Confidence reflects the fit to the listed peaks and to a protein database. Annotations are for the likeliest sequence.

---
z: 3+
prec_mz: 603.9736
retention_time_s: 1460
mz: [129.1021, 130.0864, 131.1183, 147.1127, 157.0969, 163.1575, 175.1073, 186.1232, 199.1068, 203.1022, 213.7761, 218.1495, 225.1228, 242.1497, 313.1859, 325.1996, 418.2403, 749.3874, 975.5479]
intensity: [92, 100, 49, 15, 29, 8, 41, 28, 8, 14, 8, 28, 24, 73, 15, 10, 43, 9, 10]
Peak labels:
y4: 418.2403
b2 +IQ: 242.1497
b3 +A: 313.1859
b2-NH3: 225.1228
Peptide candidates:
1) IQAPEGEGREIPDAATR, 60%
2) anything else, 40%

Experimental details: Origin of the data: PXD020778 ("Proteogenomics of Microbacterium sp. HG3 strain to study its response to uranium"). Source organism: Microbacterium sp. Experimental condition: strain: HG3. Proteins were proteolysed with trypsin. Spectrometer: Q Exactive HF.